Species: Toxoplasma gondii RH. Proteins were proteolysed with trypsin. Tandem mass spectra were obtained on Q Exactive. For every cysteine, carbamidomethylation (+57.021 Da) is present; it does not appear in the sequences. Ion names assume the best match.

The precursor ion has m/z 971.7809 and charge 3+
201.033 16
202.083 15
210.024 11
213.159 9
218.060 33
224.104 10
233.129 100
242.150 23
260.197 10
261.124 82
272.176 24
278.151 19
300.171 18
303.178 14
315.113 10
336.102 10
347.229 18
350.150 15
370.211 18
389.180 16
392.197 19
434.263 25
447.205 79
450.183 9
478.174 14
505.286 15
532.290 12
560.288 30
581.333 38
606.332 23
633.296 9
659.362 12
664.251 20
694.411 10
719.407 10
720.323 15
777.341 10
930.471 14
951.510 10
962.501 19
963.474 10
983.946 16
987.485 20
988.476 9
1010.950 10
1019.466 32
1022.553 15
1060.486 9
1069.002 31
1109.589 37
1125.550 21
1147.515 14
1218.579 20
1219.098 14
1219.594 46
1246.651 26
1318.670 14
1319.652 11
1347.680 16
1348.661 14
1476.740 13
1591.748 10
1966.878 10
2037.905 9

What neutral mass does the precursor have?
The calculation (m/z − 1.00728) × 3 returns 2912.321 Da.

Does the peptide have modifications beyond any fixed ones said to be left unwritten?
No, none.

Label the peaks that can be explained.
  260.197 y2
  347.229 y3
  434.263 y4
  581.333 y5
  694.411 y6
  951.510 y8
  1022.553 y9
  1109.589 y10
  1246.651 y11
  1347.680 y12
  1476.740 y13
  1591.748 y14
  1966.878 y17
  983.946 y17²⁺
  2037.905 y18
  1019.466 y18²⁺
  1069.002 y19²⁺
  1125.550 y20²⁺
  1218.579 y21²⁺
  1348.661 y23²⁺
  218.060 b2
  315.113 b3
  478.174 b4
  664.251 b5
  777.341 b6
  1010.950 y18-NH3²⁺
  1060.486 y19-NH3²⁺
  450.183 a4
  447.205 int(PYW)
  560.288 int(PYWI)

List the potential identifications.
GCPYWIVACNTDETHSAEQIFSSLK
Assignment confidence: firm
Further peaks fit a co-eluting peptide: LQQLASTLTENVNNAVEQNELTLNMK, 3+, precursor 972.50. Ions: b2 242.150, y2 278.151, b3 370.211, y3 392.197, y5 606.332, y8 962.501, y10 1219.594, y11 1318.670